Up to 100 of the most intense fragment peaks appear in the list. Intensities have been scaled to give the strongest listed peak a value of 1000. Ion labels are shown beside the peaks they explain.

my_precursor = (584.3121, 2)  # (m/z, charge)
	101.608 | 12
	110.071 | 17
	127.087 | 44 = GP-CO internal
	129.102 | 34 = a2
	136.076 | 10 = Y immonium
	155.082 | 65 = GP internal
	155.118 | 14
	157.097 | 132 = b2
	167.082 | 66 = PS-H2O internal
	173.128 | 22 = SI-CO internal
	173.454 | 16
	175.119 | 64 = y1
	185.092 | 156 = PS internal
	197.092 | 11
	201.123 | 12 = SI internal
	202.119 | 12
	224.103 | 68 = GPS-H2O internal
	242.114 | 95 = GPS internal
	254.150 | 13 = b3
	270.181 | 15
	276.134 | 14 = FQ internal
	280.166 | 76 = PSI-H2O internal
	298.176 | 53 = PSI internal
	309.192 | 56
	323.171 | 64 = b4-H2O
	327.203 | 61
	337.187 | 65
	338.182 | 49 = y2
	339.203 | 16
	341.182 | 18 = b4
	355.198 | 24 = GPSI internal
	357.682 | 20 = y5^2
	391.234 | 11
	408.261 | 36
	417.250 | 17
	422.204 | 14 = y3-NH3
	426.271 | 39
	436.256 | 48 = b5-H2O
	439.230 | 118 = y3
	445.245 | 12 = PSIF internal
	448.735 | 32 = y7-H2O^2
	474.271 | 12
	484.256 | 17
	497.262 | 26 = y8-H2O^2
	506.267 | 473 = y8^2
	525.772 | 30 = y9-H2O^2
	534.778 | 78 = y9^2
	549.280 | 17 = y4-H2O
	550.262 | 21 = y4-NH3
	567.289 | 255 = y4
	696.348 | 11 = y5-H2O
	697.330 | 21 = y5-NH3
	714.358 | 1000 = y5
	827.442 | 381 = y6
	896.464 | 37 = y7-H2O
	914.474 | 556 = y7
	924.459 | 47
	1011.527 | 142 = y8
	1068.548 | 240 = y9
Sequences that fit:
#1 VGPSIFQTYR [0.99]
Modified residues: none | Explained intensity: 91% | Cleavages seen: 9 of 9 | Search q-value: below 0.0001 | Species: Sulfurospirillum multivorans

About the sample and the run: Species listed for the study: Sulfurospirillum multivorans and Sulfurospirillum cavolei NBRC 109482. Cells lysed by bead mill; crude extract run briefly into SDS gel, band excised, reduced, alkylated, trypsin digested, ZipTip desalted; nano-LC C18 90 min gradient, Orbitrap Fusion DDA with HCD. Sample conditions: material: cells; extract: crude extract, short SDS gel cleanup. For digestion, trypsin was used. Fragment spectra were generated by HCD and measured on Orbitrap Fusion.